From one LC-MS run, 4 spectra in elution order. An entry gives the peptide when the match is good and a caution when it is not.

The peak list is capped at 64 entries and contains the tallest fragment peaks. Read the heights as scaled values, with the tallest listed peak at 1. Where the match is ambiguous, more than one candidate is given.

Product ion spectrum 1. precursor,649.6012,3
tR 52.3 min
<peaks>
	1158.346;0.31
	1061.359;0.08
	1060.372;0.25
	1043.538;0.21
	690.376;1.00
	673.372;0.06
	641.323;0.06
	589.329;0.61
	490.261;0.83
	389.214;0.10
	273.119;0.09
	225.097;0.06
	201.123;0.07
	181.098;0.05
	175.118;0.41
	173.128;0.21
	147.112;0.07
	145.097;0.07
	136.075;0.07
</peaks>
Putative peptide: TAKDS(+79.97)DDDDDVTVTVDR
Certainty: tentative
Could also be: T(+79.97)AKDSDDDDDVTVTVDR (speculative)
The fragments leave the site open.
Annotated peaks (best match):
mz,ion
145.097,a2+
173.128,internal-VT-CO
175.118,y1+
201.123,internal-VT
273.119,y2-NH3+
389.214,y3+
490.261,y4+
589.329,y5+
690.376,y6+
1060.372,b10-H3PO4+
1158.346,b10+

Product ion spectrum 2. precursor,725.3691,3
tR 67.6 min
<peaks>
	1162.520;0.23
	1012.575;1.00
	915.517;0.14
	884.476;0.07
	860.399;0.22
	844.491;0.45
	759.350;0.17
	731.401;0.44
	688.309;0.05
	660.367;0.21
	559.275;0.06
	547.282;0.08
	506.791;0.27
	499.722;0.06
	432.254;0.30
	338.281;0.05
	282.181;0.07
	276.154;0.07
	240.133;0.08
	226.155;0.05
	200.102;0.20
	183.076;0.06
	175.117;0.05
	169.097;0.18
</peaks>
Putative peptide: KTDDVEATSSQPALALDERK
Certainty: firm
Annotated peaks:
mz,ion
169.097,internal-PA
282.181,internal-PAL
432.254,y3+
506.791,y9++
547.282,y4+
559.275,b5+
660.367,y5+
688.309,b6+
731.401,y6+
759.350,b7+
844.491,y7+
860.399,b8+
915.517,y8+
1012.575,y9+
1162.520,b11+

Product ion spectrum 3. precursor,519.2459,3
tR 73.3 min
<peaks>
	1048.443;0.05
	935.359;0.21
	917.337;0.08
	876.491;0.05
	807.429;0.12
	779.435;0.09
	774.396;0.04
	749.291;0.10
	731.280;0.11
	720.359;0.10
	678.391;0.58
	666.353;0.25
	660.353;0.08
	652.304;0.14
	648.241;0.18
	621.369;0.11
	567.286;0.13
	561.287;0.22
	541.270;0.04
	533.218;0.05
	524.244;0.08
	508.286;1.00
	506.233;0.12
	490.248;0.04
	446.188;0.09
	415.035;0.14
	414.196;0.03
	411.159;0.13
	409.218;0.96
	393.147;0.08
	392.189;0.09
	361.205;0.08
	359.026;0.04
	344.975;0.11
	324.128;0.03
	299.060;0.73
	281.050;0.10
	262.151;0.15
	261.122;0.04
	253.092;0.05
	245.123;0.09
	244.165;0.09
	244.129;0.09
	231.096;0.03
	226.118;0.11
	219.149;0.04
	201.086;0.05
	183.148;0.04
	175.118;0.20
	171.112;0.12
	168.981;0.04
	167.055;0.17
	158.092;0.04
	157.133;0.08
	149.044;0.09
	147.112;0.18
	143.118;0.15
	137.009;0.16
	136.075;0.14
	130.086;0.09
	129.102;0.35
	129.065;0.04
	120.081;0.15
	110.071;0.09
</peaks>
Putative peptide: DKSDSDTEGLVFSR
Certainty: firm
Annotated peaks:
mz,ion
120.081,imm F
143.118,internal-GL-CO
158.092,y1-NH3+
171.112,internal-GL
175.118,y1+
226.118,b2-H2O+
231.096,internal-TE
244.129,b2+
245.123,y2-NH3+
262.151,y2+
392.189,y3-NH3+
409.218,y3+
446.188,b4+
508.286,y4+
533.218,b5+
621.369,y5+
648.241,b6+
678.391,y6+
731.280,b7-H2O+
749.291,b7+
807.429,y7+
917.337,b9-H2O+
935.359,b9+
1048.443,b10+

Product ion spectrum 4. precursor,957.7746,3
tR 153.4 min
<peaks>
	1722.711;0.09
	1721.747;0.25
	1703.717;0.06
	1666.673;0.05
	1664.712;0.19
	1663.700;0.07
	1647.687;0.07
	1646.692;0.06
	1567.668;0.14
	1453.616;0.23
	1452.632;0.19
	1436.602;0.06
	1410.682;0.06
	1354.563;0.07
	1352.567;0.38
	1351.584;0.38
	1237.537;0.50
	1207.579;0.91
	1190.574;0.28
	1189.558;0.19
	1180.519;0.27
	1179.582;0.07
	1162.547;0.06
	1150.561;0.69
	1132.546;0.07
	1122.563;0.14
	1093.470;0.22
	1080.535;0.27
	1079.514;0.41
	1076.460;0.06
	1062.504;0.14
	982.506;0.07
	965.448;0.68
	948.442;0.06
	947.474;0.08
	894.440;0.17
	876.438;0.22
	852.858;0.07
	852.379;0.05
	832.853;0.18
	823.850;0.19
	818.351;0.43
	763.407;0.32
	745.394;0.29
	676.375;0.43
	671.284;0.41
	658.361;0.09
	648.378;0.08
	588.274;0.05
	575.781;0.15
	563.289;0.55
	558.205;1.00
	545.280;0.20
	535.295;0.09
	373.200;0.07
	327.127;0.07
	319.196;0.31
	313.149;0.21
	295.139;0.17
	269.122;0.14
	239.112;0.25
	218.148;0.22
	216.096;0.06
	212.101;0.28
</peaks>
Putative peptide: HTGPGILSMANAGPNTNGS(+79.97)QFFIC(+57.02)TAK
Certainty: good
Annotated peaks:
mz,ion
212.101,internal-PN
216.096,internal-NT
218.148,y2+
239.112,b2+
269.122,internal-GPN
295.139,internal-PNT-H2O
313.149,internal-PNT
319.196,y3+
373.200,b8-H2O++
535.295,a6+
545.280,b6-H2O+
563.289,b6+
575.781,b12++
648.378,a7+
658.361,b7-H2O+
676.375,b7+
745.394,b8-H2O+
763.407,b8+
823.850,y14-H2O++
832.853,y14++
852.858,y15-NH3++
876.438,b9-H2O+
894.440,b9+
947.474,b10-H2O+
1062.504,b11-NH3+
1079.514,b11+
1122.563,a12+
1132.546,b12-H2O+
1150.561,b12+
1162.547,y22-H3PO4++
1179.582,a13+
1189.558,b13-H2O+
1190.574,b13-NH3+
1207.579,b13+
1352.567,y11+
1354.563,b26-NH3++
1436.602,y12-NH3+
1453.616,y12+
1567.668,y13+
1646.692,y14-H2O+
1647.687,y14-NH3+
1664.712,y14+
1703.717,y15-H2O+
1721.747,y15+

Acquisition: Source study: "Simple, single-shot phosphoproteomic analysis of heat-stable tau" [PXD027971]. Species listed for the study: Macaca mulatta and Rattus norvegicus. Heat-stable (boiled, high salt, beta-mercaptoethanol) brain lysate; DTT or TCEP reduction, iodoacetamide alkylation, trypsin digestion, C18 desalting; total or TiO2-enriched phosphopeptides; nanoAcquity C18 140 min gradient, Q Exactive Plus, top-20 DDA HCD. Sample details: material: dorsolateral prefrontal cortex; time: 7 years of age; age group: young; extract: heat-stable fraction, total lysate (unenriched). Peptides were produced with trypsin as the protease.